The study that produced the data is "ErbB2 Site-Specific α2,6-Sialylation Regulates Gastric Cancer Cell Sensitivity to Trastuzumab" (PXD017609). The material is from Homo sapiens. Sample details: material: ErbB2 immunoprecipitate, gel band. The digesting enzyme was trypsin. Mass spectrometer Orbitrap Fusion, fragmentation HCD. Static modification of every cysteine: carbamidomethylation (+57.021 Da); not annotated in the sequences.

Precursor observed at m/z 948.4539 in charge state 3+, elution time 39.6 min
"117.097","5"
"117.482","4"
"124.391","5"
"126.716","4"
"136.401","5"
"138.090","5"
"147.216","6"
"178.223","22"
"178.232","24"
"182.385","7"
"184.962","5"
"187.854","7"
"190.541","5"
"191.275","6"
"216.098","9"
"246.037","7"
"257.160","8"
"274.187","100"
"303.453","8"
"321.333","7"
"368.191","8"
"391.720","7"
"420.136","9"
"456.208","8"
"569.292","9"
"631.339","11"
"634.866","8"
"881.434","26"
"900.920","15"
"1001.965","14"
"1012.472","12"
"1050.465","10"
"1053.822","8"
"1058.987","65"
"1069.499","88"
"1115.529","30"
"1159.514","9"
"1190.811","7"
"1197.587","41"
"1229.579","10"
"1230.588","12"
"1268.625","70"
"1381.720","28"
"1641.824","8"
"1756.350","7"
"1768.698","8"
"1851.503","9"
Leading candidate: LGSQDLLNWCM[Oxidation]QIAKGMSYLEDVR
Posterior probability: 80%
Other candidates: LGSQDLLNW[Oxidation]CMQIAKGMSYLEDVR (15%)
Positional isomers that this scan does not fully resolve.
Measured neutral mass: 2842.340 Da
What each peak is under the best match: {"216.098": "SQ internal", "257.160": "y2-NH3", "274.187": "y2", "368.191": "b4-H2O", "631.339": "y5", "881.434": "y7", "1001.965": "y16^2+", "1012.472": "y8", "1050.465": "y17-NH3^2+", "1058.987": "y17^2+", "1069.499": "y9", "1115.529": "y18^2+", "1197.587": "y10", "1229.579": "y20^2+", "1268.625": "y11", "1381.720": "y12"}